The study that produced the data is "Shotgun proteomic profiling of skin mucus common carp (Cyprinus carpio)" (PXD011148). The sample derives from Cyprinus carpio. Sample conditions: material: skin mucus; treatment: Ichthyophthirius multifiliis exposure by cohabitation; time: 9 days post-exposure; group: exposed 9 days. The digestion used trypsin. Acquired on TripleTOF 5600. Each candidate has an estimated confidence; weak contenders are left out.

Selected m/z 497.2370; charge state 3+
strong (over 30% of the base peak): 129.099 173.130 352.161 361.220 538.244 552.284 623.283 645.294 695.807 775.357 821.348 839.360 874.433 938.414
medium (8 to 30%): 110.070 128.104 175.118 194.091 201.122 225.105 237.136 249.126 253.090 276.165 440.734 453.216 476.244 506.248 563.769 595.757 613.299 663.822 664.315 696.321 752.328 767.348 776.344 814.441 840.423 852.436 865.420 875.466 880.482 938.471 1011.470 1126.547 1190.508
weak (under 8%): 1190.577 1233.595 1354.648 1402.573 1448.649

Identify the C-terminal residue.
R (arginine).

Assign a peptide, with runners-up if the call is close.
VTVDHVSEM[Oxidation]DSVR
Certainty: very strong

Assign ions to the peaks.
175.118 y1; 361.220 y3; 476.244 y4; 623.283 y5; 752.328 y6; 839.360 y7; 938.414 y8; 538.244 y9²⁺; 1190.508 y10; 595.757 y10²⁺; 645.294 y11²⁺; 695.807 y12²⁺; 201.122 b2; 552.284 b5; 775.357 y7-CH4SO; 821.348 y7-H2O; 506.248 y9-CH4SO²⁺; 173.130 a2; 237.136 HV internal; 253.090 DH internal; 352.161 VDH internal; 110.070 H immonium

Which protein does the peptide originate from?
Epiplakin-like isoform X1 (LOC109112337, A0A9Q9Z5V9), residues 2240 to 2252; it is shared, with other genes numbering 3.

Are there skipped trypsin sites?
There are none.